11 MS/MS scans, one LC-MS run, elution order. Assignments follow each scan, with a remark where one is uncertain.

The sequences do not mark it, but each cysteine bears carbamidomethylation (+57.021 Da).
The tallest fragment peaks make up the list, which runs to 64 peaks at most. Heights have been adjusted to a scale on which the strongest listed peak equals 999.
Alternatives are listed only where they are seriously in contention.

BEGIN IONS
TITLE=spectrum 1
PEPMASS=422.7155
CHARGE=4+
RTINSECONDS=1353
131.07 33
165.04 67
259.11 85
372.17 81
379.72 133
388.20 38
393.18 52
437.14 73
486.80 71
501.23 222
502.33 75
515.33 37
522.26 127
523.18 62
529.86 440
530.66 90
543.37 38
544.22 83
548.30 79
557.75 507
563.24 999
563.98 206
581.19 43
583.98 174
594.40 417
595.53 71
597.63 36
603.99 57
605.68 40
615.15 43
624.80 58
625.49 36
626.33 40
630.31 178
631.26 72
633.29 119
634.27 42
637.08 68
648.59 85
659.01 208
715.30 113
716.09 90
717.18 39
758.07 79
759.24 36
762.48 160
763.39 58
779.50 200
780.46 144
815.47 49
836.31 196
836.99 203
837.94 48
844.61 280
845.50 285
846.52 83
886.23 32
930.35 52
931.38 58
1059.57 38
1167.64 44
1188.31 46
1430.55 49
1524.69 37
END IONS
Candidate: not identified

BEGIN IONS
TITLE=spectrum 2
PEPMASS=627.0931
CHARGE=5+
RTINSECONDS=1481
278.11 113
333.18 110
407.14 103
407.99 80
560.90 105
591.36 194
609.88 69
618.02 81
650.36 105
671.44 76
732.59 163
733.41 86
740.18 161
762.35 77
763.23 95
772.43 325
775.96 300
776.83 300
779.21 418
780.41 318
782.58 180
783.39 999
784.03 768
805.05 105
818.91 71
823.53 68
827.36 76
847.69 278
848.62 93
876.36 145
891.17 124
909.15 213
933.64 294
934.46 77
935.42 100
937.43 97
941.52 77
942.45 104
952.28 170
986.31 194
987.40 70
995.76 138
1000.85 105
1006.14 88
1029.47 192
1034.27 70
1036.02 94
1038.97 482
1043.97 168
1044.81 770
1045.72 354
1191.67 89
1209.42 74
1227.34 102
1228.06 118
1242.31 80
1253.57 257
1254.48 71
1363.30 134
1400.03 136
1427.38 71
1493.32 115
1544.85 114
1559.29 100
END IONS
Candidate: no confident match

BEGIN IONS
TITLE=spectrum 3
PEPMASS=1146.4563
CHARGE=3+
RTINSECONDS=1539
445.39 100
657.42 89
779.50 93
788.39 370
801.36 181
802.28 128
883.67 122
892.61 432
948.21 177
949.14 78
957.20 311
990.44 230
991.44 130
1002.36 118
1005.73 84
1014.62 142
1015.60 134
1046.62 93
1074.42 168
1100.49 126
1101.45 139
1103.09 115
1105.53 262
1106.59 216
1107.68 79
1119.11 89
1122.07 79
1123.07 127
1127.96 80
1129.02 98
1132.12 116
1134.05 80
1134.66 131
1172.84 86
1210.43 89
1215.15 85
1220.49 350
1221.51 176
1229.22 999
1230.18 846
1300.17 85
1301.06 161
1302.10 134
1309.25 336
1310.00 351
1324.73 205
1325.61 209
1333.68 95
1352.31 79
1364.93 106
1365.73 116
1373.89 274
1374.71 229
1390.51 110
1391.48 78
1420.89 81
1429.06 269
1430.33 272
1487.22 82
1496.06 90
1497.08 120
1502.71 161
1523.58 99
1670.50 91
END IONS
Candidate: no confident match

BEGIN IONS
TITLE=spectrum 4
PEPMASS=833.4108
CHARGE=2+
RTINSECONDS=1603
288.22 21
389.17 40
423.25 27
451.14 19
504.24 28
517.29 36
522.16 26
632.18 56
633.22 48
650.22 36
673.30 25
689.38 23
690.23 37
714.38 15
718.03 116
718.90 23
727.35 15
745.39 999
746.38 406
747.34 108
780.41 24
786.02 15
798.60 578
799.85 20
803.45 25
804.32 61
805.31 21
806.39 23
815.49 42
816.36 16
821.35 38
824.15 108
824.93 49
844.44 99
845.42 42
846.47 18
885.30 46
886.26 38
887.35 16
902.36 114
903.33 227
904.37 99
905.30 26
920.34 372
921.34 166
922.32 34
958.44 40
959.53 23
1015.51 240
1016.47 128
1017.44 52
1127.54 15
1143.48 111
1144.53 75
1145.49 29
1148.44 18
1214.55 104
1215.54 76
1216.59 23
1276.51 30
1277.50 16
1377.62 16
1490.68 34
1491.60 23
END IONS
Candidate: TEGYAQGNVPMQTLR via the M+1 peak
P(correct): 0.90
Explained intensity: 76%
Bonds covered: 12 of 14
Ion assignments:
mz,ion
288.22,y(2)+
389.17,y(3)+
517.29,y(4)+
745.39,y(6)+
844.44,y(7)+
958.44,y(8)+
1015.51,y(9)+
1143.48,y(10)+
1214.55,y(11)+
718.03,y(13)++
451.14,b(4)+
522.16,b(5)+
650.22,b(6)+
821.35,b(8)+
920.34,b(9)+
1017.44,b(10)+
1148.44,b(11)+
1276.51,b(12)+
1490.68,b(14)+
727.35,y(6)-H2O+
504.24,b(5)-H2O+
632.18,b(6)-H2O+
690.23,b(7)-NH3+
804.32,b(8)-NH3+
902.36,b(9)-H2O+
903.33,b(9)-NH3+
824.15,prec-H2O++
746.38,y(6)+ isotope
805.31,b(8)-NH3+ isotope
845.42,y(7)+ isotope
904.37,b(9)-NH3+ isotope
921.34,b(9)+ isotope
959.53,y(8)+ isotope
1016.47,y(9)+ isotope
1144.53,y(10)+ isotope
1215.54,y(11)+ isotope
1277.50,b(12)+ isotope
1491.60,b(14)+ isotope

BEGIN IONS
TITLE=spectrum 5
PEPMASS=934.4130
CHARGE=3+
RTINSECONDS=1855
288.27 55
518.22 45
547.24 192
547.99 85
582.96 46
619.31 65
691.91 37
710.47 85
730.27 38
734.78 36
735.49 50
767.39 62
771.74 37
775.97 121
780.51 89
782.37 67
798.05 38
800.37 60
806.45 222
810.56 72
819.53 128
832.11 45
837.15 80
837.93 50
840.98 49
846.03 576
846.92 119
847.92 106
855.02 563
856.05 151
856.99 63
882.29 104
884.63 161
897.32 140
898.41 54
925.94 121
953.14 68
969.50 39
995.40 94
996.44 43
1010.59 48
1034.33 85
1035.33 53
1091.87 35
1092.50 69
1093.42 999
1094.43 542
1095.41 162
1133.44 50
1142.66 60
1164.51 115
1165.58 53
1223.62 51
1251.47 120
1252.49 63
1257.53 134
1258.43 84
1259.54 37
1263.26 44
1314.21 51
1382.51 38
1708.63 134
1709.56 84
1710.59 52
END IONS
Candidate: no confident match

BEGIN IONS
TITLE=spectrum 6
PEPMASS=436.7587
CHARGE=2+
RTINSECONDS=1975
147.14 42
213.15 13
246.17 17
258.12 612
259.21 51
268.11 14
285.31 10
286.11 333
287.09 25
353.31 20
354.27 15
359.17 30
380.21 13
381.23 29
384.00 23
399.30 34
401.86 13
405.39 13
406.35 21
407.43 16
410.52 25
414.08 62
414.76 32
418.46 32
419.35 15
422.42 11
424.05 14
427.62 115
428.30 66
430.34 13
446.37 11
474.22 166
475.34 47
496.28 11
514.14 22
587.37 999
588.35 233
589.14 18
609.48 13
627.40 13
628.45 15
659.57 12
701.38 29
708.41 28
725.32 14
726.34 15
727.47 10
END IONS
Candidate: EGDILVVK
P(correct): 0.35
Other possibilities: RQIGDRK - 0.35; another sequence or form - 0.30
Different peptides fit this precursor.
Ion assignments under the best match:
mz,ion
147.14,y(1)+
286.11,y(5)++
708.41,b(7)-H2O+
427.62,prec-H2O++

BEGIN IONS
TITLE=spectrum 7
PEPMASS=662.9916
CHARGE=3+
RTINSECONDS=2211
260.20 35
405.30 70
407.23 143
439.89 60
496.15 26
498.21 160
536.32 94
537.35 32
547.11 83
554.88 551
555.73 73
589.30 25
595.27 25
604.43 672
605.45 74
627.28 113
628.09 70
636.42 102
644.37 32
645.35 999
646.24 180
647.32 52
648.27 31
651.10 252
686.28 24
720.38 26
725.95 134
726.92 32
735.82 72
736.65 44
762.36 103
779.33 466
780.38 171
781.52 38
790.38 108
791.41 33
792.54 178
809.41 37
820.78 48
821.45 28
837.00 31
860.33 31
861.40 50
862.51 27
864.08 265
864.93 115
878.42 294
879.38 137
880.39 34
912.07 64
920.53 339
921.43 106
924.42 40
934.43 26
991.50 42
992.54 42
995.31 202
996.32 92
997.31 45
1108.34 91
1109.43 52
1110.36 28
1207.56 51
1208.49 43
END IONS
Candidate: TCDAVVYDALVNEEFLK via the M+1 peak
P(correct): 0.90
Explained intensity: 61%
Bonds covered: 10 of 16
Ion assignments:
mz,ion
260.20,y(2)+
407.23,y(3)+
536.32,y(4)+
779.33,y(6)+
878.42,y(7)+
439.89,y(7)++
991.50,y(8)+
496.15,y(8)++
589.30,y(10)++
720.38,y(12)++
547.11,b(5)+
809.41,b(7)+
924.42,b(8)+
995.31,b(9)+
498.21,b(9)++
1108.34,b(10)+
554.88,b(10)++
1207.56,b(11)+
604.43,b(11)++
725.95,b(13)++
790.38,b(14)++
864.08,b(15)++
920.53,b(16)++
762.36,y(6)-NH3+
860.33,y(7)-H2O+
861.40,y(7)-NH3+
595.27,b(11)-H2O++
537.35,y(4)+ isotope
780.38,y(6)+ isotope
862.51,y(7)-NH3+ isotope
879.38,y(7)+ isotope
996.32,b(9)+ isotope
1109.43,b(10)+ isotope
1208.49,b(11)+ isotope

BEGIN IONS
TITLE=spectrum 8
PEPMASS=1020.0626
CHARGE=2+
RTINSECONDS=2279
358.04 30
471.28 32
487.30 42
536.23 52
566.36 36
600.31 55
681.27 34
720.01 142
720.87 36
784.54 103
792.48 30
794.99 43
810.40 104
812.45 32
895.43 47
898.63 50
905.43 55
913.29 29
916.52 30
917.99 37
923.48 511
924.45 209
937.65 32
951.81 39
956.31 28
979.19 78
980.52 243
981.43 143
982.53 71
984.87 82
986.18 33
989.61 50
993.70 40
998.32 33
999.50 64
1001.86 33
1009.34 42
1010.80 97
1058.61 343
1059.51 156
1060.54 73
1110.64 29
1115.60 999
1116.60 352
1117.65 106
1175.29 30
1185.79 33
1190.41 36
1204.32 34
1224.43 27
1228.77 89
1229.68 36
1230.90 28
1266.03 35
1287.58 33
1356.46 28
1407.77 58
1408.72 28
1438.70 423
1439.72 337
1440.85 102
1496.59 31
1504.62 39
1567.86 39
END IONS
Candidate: not identified

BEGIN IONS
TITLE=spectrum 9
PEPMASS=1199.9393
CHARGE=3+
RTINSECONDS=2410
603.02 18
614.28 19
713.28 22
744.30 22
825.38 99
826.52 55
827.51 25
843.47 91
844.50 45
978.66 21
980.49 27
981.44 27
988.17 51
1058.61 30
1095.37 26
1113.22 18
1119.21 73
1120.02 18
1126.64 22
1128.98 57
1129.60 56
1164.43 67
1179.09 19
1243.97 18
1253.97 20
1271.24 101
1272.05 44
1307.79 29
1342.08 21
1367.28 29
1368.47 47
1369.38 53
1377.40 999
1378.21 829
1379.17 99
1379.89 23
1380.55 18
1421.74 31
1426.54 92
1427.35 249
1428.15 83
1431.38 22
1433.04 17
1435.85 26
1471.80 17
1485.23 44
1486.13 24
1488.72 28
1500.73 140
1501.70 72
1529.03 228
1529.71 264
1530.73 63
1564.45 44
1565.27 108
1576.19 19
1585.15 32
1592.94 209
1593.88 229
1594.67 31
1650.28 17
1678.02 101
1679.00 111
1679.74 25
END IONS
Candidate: no reliable match

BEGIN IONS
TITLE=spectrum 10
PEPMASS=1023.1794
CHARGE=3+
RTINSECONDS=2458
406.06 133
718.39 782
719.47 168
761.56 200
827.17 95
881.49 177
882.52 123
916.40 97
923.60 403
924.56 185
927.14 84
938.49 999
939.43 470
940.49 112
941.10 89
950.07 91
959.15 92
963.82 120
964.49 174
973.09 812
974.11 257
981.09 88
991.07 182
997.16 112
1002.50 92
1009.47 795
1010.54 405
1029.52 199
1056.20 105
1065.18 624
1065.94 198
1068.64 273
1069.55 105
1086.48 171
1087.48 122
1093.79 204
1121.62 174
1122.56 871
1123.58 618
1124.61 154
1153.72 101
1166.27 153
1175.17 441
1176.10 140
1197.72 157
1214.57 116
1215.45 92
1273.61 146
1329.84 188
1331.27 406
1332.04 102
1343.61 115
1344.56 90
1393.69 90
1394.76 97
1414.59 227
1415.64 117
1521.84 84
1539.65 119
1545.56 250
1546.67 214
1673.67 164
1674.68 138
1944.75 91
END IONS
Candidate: not identified

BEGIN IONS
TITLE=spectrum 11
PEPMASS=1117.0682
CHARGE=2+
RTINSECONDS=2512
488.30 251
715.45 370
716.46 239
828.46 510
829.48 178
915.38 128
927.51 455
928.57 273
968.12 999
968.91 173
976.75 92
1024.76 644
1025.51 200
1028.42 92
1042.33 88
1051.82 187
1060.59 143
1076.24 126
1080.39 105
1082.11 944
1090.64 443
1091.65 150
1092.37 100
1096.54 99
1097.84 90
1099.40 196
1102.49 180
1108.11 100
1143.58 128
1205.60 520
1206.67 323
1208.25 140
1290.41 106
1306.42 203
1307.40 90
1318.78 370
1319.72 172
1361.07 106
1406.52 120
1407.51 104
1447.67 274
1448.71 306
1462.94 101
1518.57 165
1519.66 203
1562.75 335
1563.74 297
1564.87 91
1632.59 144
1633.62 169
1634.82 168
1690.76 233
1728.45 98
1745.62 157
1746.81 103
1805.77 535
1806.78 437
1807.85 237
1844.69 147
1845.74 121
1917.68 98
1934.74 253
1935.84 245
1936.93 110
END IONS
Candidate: NAIENGADEIDYVINIVELK via the M+1 peak
P(correct): 0.90
Explained intensity: 36%
Bonds covered: 10 of 19
Ion assignments:
mz,ion
488.30,y(4)+
715.45,y(6)+
828.46,y(7)+
927.51,y(8)+
1090.64,y(9)+
1205.60,y(10)+
1318.78,y(11)+
1447.67,y(12)+
1562.75,y(13)+
1690.76,y(15)+
829.48,y(7)+ isotope
928.57,y(8)+ isotope
1091.65,y(9)+ isotope
1206.67,y(10)+ isotope
1319.72,y(11)+ isotope
1448.71,y(12)+ isotope
1563.74,y(13)+ isotope

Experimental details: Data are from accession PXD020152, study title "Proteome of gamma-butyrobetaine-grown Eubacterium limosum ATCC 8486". Organism of origin: Eubacterium limosum. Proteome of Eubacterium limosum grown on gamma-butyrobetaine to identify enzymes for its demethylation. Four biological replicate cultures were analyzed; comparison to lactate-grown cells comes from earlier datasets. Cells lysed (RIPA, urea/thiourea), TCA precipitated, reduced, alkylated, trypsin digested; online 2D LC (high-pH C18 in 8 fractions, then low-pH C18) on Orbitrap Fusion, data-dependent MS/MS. Recorded for this sample: strain: ATCC 8486; genome: CP019962.1; material: cells; treatment: gamma-butyrobetaine as growth substrate; dose: 50 mM; medium: defined anaerobic low salt medium. Digestion was done with trypsin. The instrument used was Orbitrap Fusion. MS2 resolution: low (0.5 m/z tolerance).